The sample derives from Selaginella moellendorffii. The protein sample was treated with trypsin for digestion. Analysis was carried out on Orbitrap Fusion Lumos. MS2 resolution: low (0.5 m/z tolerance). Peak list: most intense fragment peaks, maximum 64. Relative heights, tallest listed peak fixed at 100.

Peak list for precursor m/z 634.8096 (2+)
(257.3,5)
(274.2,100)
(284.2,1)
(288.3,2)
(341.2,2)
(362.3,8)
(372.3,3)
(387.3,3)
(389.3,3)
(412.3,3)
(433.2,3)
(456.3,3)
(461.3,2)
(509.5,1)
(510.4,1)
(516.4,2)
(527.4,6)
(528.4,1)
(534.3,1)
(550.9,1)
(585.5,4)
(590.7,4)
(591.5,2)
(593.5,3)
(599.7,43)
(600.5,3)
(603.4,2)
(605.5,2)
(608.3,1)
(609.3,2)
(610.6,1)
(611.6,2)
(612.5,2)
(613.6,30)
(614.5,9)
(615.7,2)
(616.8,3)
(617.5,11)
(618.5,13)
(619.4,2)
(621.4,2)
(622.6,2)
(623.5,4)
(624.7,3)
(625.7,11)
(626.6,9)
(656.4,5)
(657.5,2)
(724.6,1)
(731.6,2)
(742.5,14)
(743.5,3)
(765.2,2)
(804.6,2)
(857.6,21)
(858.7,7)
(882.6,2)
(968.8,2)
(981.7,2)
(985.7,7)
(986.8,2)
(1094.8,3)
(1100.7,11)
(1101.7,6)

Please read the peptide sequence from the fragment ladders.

The precursor has m/z 634.8096 and charge 2+, which gives a neutral mass of 1267.605 Da.

Here is the y series, read from the C-terminus and starting from water plus a proton (19.018):
y2 288.3: +269.3 = a mass that would fit L/I + R
y3 387.3: +99.0 = V
y4 516.4: +129.1 = E
y5 613.6: +97.2 = P
y6 742.5: +128.9 = E
y7 857.6: +115.1 = D
y8 985.7: +128.1 = K/Q
y9 1100.7: +115.0 = D
Delta (MH+ - last y): 167.9 = a mass that would fit A + P

b ions: N-terminus first, starting mass one proton (1.007):
b? 412.3: +411.3 = an unresolved gap
b? 527.4: +115.1 = D
b? 656.4: +129.0 = E

Result: [167.9 Da]D(K/Q)DEPEV[269.3 Da], incomplete where a mass is shown.

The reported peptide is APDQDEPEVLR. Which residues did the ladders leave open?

- AP: calculated 168.090, observed 167.9
- LR: calculated 269.185, observed 269.3
Whole peptide: calculated 1267.604 Da, measured 1267.605.

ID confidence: very strong, 99%
Peak labels: 599.7 is y10++ | 613.6 is y5 | 857.6 is y7 | 742.5 is y6 | 1100.7 is y9 | 625.7 is parent-H2O++ | 614.5 is y5 isotope | 858.7 is y7 isotope | 985.7 is y8 | 527.4 is b5 | 1101.7 is y9 isotope | 656.4 is b6 | 743.5 is y6 isotope | 412.3 is b4 | 387.3 is y3 | 986.8 is y8 isotope | 516.4 is y4 | 657.5 is b6 isotope | 288.3 is y2 | 528.4 is b5 isotope